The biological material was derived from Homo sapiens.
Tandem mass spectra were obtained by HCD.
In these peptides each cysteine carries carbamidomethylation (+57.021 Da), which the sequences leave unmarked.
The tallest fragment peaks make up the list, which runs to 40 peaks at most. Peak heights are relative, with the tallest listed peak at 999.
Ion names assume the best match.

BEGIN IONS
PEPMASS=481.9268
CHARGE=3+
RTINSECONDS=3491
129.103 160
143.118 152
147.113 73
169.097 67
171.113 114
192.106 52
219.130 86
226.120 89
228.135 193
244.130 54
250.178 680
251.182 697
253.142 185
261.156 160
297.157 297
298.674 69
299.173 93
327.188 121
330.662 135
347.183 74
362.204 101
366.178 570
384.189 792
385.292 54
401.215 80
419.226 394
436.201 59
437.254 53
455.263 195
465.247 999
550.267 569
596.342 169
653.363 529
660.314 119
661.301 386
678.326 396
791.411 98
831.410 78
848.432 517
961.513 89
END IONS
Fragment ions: 147.113 [y(1) +K], 261.156 [y(2) +N], 362.204 [y(3) +T], 419.226 [y(4) +G], 550.267 [y(5) +M], 678.326 [y(6) +Q], 791.411 [y(7) +L], 848.432 [y(8) +G], 961.513 [y(9) +I], 327.188 [b(6) 2+], 129.103 [y(1)-H2O], 244.130 [y(2)-NH3], 401.215 [y(4)-H2O], 660.314 [y(6)-H2O], 661.301 [y(6)-NH3], 330.662 [y(6)-H2O 2+], 831.410 [y(8)-NH3], 143.118 [int(IG-CO)], 171.113 [int(IG)], 228.135 [int(NI)], 299.173 [int(GLQ)]
Peptide call: (+42.01)-GRNIIGLQMGTNK
Est. probability: 0.90
Modifications: acetylation on the N-terminus
Share of listed intensity explained: 42%
Bond coverage: 9 of 12
Source protein: Calponin-1 (CNN1, P51911)
Protein's organism: Homo sapiens
Observed mass: 1442.759 Da
Residues the ladder does not order: G1-I4